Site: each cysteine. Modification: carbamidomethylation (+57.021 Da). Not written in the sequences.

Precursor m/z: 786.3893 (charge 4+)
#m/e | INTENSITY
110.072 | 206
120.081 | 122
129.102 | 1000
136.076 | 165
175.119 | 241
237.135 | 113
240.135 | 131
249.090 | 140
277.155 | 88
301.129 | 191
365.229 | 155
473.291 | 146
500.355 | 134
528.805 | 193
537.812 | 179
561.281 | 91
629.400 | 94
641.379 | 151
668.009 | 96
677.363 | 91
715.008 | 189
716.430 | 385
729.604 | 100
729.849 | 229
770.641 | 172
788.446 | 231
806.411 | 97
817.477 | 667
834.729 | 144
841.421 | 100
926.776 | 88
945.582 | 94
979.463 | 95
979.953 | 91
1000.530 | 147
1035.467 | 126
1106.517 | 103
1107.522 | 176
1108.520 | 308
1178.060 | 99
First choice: KVHYLFPDGKEM[Oxidation]AEEYDEKTSELLVR - 99%
Formula: C140H216N34O46S
Calculated mass: 3141.5329 Da
Precursor error: -1.5 ppm
Matched intensity: 66%
Backbone bonds with an ion: 14 of 25
Protein's organism: Homo sapiens
Neutral mass: 3141.528 Da
Residues whose order the peaks leave open: K1-V2, Y4-L5, P7-D8, G9-K10, E11-M12, A13-D17, L23-V25
Annotation: y1 at 175.119, y4 at 500.355, y5 at 629.400, y6 at 716.430, y7 at 817.477, y8 at 945.582, y8 2+ at 473.291, y9 2+ at 537.812, y14 2+ at 841.421, y14 3+ at 561.281, y16 2+ at 979.463, y18 3+ at 715.008, y20 2+ at 1178.060, y21 3+ at 834.729, y23 3+ at 926.776, y24 4+ at 729.604, b3 at 365.229, b5 at 641.379, b6 at 788.446, b8 at 1000.530, y9-H2O 2+ at 528.805, VH internal at 237.135, YL internal at 277.155, HY internal at 301.129, immonium H at 110.072, immonium F at 120.081, immonium Y at 136.076, y24 4+ 13C at 729.849

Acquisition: The sample comes from Homo sapiens. Experimental condition: material: ejaculated spermatozoa. Proteins were cut into peptides with trypsin. Precursor fragmentation: HCD.